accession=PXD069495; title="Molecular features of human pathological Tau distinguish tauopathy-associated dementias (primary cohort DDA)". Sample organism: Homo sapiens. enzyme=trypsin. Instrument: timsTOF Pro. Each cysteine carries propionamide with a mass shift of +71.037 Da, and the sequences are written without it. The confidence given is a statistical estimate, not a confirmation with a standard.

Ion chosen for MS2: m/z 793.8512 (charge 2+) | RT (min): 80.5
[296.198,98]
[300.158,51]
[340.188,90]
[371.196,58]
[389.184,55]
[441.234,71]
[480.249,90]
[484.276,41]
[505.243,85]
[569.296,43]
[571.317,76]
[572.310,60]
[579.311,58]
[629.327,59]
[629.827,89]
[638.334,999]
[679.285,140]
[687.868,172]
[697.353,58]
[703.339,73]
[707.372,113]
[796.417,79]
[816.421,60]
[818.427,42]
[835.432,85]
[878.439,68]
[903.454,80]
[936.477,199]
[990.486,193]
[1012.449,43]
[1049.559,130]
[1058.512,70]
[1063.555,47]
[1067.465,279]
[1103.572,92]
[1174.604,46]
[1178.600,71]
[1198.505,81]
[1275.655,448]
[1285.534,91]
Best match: MGLSMGSMICGWDK
Assignment confidence: very likely
Runners-up: none
Mods: only the fixed ones | Molecular formula: C66H107N17O20S4 | Monoisotopic mass: 1585.6761 Da | Explained intensity: 15% | Specificity: one end was not made by the enzyme | Order not fixed by the main ion series: M1-L3, G6-I9, G11-K14
Peaks accounted for: 389.184: b4, 505.243: y4, 679.285: y5, 1067.465: y9, 1198.505: y10, 1285.534: y11